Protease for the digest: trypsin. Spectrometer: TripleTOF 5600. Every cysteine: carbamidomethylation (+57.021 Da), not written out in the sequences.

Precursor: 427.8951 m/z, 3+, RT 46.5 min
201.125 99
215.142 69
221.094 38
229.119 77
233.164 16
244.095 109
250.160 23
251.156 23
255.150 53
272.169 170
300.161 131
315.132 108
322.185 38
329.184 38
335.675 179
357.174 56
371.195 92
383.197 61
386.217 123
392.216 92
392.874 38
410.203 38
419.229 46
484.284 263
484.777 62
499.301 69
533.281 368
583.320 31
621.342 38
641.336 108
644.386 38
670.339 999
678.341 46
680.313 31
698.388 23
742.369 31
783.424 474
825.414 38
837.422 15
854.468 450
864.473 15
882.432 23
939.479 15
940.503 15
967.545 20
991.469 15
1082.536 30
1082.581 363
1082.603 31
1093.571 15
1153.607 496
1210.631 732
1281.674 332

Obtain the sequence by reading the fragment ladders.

The neutral mass of the precursor (m/z 427.8951, 3+) is 1280.663 Da.

Reading from the C-terminal end, the y series starts at water plus a proton (19.018):
y2 272.169: +253.151 = a mass that would fit P + R
y3 386.217: +114.048 = N
y4 533.281: +147.064 = F
y5 670.339: +137.058 = H
y6 783.424: +113.085 = L/I
y7 854.468: +71.044 = A
y8 967.545: +113.077 = L/I
y9 1082.581: +115.036 = D
y10 1153.607: +71.026 = A
y11 1210.631: +57.024 = G
How far from the last y ion to MH+? 71.04 = A

Sequence with mass gaps: AGADLALHFN(253.151 Da). L = Leu or Ile.

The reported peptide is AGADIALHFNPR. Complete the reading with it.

253.151 Da is PR, whose residues add up to 253.154.
Peptide mass: 1280.663 Da (calculated).

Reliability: secure
Fragment ions:
m/z 272.169: y2 +PR
m/z 386.217: y3 +N
m/z 533.281: y4 +F
m/z 670.339: y5 +H
m/z 335.675: y5^2
m/z 783.424: y6 +L
m/z 392.216: y6^2
m/z 854.468: y7 +A
m/z 967.545: y8 +I
m/z 484.284: y8^2
m/z 1082.581: y9 +D
m/z 1153.607: y10 +A
m/z 1210.631: y11 +G
m/z 315.132: b4
m/z 255.150: y2-17
m/z 837.422: y7-17
m/z 419.229: y7-17^2
m/z 410.203: b5-18
m/z 641.336: parent^2
m/z 1281.674: parent
m/z 201.125: internal DI-28
m/z 229.119: internal DI
m/z 322.185: internal ALH
m/z 357.174: internal GADI
m/z 371.195: internal ADIA